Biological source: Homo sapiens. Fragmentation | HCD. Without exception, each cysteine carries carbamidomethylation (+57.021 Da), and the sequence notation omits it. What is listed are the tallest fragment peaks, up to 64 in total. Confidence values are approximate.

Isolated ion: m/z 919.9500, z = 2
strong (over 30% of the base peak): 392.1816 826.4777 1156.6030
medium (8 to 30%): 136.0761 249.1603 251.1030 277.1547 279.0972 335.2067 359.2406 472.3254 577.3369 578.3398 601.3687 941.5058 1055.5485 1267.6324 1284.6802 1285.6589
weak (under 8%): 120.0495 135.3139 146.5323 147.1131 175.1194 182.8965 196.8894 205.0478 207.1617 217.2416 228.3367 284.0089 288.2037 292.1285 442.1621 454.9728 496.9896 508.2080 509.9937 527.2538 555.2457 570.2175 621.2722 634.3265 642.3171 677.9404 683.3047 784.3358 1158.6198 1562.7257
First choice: LYDYQTNDPQELALR, probability 99%
Modified residues: none | Molecular formula: C81H123N21O28 | Backbone bonds with an ion: 12 of 14 | Species: Homo sapiens | Order not fixed by the main ion series: L1-Y2, P9-Q10
Assigned peaks: 175.12: y1, 288.20: y2, 359.24: y3, 472.33: y4, 601.37: y5, 826.48: y7, 941.51: y8, 1055.55: y9, 1156.60: y10, 277.15: b2, 392.18: b3, 555.25: b4, 683.30: b5, 1267.63: y11-NH3, 249.16: a2, 527.25: a4, 251.10: YD-CO internal, 279.10: YD internal, 292.13: YQ internal, 442.16: YDY internal, 508.21: DYQT internal, 570.22: YDYQ internal, 136.08: immonium Y